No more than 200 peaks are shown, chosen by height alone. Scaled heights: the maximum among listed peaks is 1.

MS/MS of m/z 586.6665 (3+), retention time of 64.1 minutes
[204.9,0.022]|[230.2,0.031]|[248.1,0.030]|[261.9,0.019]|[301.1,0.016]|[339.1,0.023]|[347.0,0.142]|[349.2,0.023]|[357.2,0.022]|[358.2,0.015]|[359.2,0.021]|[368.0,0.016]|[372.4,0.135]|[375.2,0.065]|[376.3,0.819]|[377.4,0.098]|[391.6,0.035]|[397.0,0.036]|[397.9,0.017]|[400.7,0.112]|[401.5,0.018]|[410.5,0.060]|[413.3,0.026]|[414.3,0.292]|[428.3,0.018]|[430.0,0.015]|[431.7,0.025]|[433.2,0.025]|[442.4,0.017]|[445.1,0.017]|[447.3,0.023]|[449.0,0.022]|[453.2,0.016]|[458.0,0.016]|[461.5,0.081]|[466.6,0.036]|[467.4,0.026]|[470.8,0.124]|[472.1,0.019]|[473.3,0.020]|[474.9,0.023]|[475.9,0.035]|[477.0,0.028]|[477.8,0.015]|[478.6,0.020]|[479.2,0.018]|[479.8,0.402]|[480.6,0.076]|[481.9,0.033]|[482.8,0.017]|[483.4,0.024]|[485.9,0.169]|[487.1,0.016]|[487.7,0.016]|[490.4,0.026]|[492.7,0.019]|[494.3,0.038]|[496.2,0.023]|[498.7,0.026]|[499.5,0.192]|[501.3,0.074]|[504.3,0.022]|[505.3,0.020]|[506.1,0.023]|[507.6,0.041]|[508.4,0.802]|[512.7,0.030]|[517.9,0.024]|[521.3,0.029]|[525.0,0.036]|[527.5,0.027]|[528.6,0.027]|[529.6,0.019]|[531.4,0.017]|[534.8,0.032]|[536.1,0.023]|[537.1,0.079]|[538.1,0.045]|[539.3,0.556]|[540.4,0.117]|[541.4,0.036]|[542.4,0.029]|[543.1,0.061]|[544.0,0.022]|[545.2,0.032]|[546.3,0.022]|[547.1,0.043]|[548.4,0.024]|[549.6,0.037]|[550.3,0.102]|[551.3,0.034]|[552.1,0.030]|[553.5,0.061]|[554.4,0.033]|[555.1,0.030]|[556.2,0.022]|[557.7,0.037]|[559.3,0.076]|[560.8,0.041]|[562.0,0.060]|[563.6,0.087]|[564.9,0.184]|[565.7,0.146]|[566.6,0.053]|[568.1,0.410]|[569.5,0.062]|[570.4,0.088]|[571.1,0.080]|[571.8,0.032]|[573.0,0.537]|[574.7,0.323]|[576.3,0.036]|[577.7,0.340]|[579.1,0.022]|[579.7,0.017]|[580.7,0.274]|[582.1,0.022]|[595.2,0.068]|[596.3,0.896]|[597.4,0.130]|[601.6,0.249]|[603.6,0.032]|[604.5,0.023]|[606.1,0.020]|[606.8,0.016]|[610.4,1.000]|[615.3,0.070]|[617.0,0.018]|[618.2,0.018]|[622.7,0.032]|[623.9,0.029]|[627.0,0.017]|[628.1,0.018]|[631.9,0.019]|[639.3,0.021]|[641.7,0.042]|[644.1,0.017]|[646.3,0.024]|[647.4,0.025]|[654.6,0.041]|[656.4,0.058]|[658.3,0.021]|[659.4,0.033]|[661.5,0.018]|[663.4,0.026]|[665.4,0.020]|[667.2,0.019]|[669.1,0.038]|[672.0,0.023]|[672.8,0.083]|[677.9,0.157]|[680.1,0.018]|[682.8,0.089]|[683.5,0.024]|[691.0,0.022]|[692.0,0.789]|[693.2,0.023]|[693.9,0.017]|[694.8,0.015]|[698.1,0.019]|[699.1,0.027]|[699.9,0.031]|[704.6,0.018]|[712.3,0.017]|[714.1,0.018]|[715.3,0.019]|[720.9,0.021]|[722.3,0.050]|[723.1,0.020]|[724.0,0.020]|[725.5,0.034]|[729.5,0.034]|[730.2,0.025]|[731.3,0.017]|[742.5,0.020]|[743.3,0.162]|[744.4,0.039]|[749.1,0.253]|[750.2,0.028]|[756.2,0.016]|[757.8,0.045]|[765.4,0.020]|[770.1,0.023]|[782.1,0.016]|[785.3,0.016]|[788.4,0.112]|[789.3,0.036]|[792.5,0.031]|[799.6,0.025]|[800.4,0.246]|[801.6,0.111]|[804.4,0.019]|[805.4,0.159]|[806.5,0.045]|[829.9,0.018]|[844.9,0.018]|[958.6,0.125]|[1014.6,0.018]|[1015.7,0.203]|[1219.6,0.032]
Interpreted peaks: [(376.3, "y1"), (539.3, "y2"), (596.3, "y3"), (743.3, "y4"), (372.4, "y4^2+"), (800.4, "y5"), (400.7, "y5^2+"), (485.9, "y6^2+"), (550.3, "y7^2+"), (672.8, "y10^2+"), (414.3, "b2"), (501.3, "b3"), (659.4, "b5"), (788.4, "b6"), (958.6, "b7"), (479.8, "b7^2+"), (508.4, "b8^2+"), (1219.6, "b10"), (610.4, "b10^2+"), (692.0, "b11^2+"), (470.8, "b7-H2O^2+"), (499.5, "b8-H2O^2+"), (573.0, "b9-H2O^2+"), (682.8, "b11-H2O^2+"), (473.3, "a3"), (580.7, "parent-H2O^3+"), (377.4, "y1 M+1"), (540.4, "y2 M+1"), (597.4, "y3 M+1"), (744.4, "y4 M+1"), (789.3, "b6 M+1")]
Peptide call: [+229.1629]-ALSTGEK[+42.0106]GFGYK[+229.1629] [almost certain, 99%]
Modified residues: a TMT 6/10/11-plex tag on the N-terminus, acetylation on K7 and a TMT 6/10/11-plex tag on K12; Share of listed intensity explained: 54%; Bonds covered: 9 of 11; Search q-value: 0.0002; Precursor neutral mass: 1756.978 Da

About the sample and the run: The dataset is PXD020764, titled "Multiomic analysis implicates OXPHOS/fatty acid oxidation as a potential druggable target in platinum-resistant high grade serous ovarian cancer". Organism: Homo sapiens. Experimental condition: material: cells; health: high grade serous ovarian cancer; extract: acetyl-lysine peptide enrichment (acetylome); multiplexed conditions: cell line pairs (platinum-sensitive and resistant), carboplatin 8 h, 24 h or vehicle, plus bridge channel. Enzymatic digestion was performed using trypsin. These are CID spectra acquired on Orbitrap Fusion. Fragment masses are of low resolution, good to about 0.5 m/z.